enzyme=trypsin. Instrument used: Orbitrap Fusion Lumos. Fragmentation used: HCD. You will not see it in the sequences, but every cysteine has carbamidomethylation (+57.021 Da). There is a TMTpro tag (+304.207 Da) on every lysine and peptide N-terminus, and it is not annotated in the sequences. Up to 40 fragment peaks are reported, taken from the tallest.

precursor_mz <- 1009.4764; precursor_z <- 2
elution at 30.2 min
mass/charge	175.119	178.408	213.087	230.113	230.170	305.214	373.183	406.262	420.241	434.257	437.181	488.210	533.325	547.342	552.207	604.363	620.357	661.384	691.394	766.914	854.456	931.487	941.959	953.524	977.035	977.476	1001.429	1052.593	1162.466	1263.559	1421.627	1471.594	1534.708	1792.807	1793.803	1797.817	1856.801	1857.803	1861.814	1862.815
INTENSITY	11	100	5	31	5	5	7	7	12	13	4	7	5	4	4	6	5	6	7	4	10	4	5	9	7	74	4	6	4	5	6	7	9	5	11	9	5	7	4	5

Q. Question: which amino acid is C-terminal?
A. R, that is, arginine.

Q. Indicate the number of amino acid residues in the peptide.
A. The peptide has 15 residues.

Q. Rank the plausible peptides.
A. DLSAYVVNNADDM(ox)DR
Probability: 99%

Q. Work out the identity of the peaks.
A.
- 175.119: y1+
- 305.214: tag ion
- 373.183: y3-CH4SO+
- 420.241: b1+
- 437.181: y3+
- 488.210: y4-CH4SO+
- 533.325: b2+
- 552.207: y4+
- 620.357: b3+
- 691.394: b4+
- 854.456: b5+
- 953.524: b6+
- 977.476: p-CH4SO++
- 1001.429: y9-CH4SO+
- 1052.593: b7+
- 1263.559: y11-CH4SO+
- 1421.627: y13-CH4SO+
- 1534.708: y14-CH4SO+

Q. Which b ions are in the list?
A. b1, b2, b3, b4, b5, b6 and b7.